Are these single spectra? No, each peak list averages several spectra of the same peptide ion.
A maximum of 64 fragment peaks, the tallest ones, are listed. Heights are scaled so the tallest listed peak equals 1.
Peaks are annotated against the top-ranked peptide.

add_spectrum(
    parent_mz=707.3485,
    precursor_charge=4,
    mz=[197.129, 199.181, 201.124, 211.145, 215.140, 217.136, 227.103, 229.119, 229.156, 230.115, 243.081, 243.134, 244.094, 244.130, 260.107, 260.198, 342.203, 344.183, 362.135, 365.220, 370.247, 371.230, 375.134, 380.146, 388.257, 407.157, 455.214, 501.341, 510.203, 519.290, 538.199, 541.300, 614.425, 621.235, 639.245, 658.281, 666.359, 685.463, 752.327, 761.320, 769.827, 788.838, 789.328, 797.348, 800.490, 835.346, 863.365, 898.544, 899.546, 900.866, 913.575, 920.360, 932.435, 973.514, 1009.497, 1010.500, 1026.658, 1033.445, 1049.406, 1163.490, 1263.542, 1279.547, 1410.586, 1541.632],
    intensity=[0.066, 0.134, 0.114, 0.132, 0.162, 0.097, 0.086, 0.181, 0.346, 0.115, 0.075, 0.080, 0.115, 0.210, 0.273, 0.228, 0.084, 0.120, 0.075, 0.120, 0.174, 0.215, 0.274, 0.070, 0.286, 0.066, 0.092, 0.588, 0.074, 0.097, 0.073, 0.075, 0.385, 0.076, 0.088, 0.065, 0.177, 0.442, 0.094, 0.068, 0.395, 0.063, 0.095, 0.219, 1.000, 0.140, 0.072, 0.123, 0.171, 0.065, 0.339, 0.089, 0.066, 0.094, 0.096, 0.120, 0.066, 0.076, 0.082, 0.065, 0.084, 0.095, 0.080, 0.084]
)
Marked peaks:
197.129: int. TL-18
201.124: int. LD-28
215.140: int. TL
229.119: int. LD
243.081: b2-17
243.134: int. LE
244.094: int. QD
260.107: b2
260.198: y2
342.203: int. LLD
344.183: int. TLE
362.135: int. DYT-18
370.247: y3-18
371.230: y3-17
375.134: b3
380.146: int. DYT
388.257: y3
407.157: int. QDY
501.341: y4
510.203: a4
538.199: b4
614.425: y5
621.235: b5-18
639.245: b5
685.463: y6
752.327: b6
761.320: b13-17^2+
769.827: b13^2+
800.490: y7
835.346: b14^2+
863.365: b7-18
900.866: b15^2+
913.575: y8
973.514: y17^2+
1026.658: y9
Leading candidate: MQDYTLEAEEGRDMMLLDALIQLK (near certain)
Share of listed intensity explained: 67%
Residues whose order the peaks leave open: M1-Q2, A8-D13, L23-K24

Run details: Organism of origin: Escherichia coli. Fragmentation was done with HCD.